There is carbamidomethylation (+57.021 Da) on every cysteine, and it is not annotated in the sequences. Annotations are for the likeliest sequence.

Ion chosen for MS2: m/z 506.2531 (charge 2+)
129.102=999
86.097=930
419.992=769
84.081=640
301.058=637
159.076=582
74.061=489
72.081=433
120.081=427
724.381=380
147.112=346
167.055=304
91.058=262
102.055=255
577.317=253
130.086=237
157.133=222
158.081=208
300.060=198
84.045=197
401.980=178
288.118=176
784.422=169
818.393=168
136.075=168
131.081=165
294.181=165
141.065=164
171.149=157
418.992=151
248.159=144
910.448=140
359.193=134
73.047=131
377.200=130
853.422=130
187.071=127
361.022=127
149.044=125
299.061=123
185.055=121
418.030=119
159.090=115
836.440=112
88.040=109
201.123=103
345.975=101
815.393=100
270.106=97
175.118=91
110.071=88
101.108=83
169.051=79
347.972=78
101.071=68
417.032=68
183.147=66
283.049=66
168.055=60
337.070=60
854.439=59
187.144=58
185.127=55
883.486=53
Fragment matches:
y1: 147.112
y2: 248.159
y3: 377.200
y5: 577.317
y6: 724.381
y7: 853.422
y8: 910.448
b2: 159.076
b3: 288.118
y1-H2O: 129.102
y1-NH3: 130.086
y3-H2O: 359.193
b2-H2O: 141.065
b3-H2O: 270.106
a1: 74.061
a2: 131.081
imm. E-H2O: 84.045
imm. K-NH3: 84.081
imm. L/I: 86.097
imm. K: 101.108
imm. E: 102.055
imm. F: 120.081
Call: TGEFSIETK
Probability correct: 99%
Mods: none
Molecular formula: C44H70N10O17
Intensity explained: 52%
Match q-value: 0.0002
Observed mass: 1010.492 Da
Order taken from the database: S5-I6

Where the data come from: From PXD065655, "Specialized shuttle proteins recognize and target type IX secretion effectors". Origin (species): Flavobacterium johnsoniae. Conditions of this sample: strain: CJ1827 (streptomycin-resistant derivative of ATCC 17061); material: cell lysate; medium: Casitone Yeast Extract (CYE); extract: anti-GFP co-immunoprecipitation after DSSO cross-linking. Digestion was done with trypsin. The instrument in this experiment was Q Exactive Plus. The peak lists were processed by MaxQuant, which moves fragments of known charge to their 1+ m/z.